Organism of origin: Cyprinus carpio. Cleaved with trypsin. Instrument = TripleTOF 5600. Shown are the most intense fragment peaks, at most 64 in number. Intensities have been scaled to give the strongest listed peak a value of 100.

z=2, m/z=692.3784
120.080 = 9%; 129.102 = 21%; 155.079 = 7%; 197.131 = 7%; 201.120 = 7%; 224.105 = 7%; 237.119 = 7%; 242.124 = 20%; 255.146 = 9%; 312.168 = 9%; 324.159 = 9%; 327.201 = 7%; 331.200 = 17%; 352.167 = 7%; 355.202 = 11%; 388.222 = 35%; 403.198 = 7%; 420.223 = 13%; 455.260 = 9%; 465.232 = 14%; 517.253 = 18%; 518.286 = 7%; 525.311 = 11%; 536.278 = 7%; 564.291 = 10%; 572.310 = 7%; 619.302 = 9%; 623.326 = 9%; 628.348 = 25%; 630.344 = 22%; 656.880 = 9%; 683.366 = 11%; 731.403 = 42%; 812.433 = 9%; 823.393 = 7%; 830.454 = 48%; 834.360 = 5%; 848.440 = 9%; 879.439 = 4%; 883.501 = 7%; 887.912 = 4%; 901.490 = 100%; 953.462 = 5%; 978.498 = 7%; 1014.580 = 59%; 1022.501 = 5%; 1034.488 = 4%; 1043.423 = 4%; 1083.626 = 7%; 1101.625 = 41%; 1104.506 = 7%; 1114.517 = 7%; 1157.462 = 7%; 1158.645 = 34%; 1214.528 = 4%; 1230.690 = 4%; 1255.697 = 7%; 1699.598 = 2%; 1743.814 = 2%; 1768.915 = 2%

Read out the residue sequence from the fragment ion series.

The precursor appears at m/z 692.3784 with charge 2+; its neutral mass is 1382.742 Da.

y ions, from the C-terminus, starting at water plus a proton (19.018):
y 331.200: +312.182 = an open gap
y 388.222: +57.022 = G
y 517.253: +129.031 = E
y 630.344: +113.091 = L/I
y 731.403: +101.059 = T
y 830.454: +99.051 = V
y 901.490: +71.036 = A
y 1014.580: +113.090 = L/I
y 1101.625: +87.045 = S
y 1158.645: +57.020 = G
y 1255.697: +97.052 = P
Gap from the last y ion to MH+: 128.05 = tentatively Q, or A + G, order unknown

Result: [128.05 Da]PGSLAVTLEG[312.182 Da], incomplete where a mass is shown. L = Leu or Ile.

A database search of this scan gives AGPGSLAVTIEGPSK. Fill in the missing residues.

128.05: AG, 128.059 by calculation
312.182: PSK, 312.180 by calculation
The whole peptide comes to 1382.741 Da, against 1382.742 measured.

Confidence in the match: very high, 99%
Fragment ions: {"129.102": "y1-H2O", "331.200": "y3", "352.167": "b5-H2O", "388.222": "y4", "517.253": "y5", "536.278": "b7-H2O", "628.348": "y13^2+", "630.344": "y6", "683.366": "prec-H2O^2+", "731.403": "y7", "830.454": "y8", "883.501": "y9-H2O", "901.490": "y9", "1014.580": "y10", "1083.626": "y11-H2O", "1101.625": "y11", "1158.645": "y12", "1255.697": "y13"}